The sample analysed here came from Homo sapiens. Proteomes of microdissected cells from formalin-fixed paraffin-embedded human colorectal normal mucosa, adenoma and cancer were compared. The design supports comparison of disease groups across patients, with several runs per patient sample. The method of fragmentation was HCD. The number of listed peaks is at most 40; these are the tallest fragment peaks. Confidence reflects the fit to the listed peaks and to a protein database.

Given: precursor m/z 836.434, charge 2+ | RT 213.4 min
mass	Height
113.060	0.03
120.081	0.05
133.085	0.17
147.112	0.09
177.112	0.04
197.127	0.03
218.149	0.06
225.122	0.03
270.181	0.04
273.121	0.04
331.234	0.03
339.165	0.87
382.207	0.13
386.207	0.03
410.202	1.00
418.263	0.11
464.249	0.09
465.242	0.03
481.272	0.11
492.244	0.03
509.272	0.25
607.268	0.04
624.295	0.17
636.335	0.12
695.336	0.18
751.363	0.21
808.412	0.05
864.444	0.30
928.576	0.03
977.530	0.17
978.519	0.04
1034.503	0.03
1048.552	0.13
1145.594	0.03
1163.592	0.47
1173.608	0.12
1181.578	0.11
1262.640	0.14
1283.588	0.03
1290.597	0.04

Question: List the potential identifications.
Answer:
1. (-17.03)-QLNAVDALIDSMSLAK	very strong

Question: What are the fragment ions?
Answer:
147.112	y1
197.127	a2
218.149	y2
225.122	b2
331.234	y3
339.165	b3
382.207	a4
410.202	b4
418.263	y4
481.272	a5
492.244	b5-17
509.272	b5
607.268	b6-17
624.295	b6
636.335	y6
695.336	b7
751.363	y7
808.412	b8
864.444	y8
977.530	y9
1145.594	y11-18
1163.592	y11

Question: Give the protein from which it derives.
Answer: X-ray repair cross-complementing protein 5 (XRCC5, P13010), residues 450 to 465.

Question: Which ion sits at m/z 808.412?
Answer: The signal at m/z 808.412 corresponds to b8, namely the first 8 residues (QLNAVDAL), charge 1+.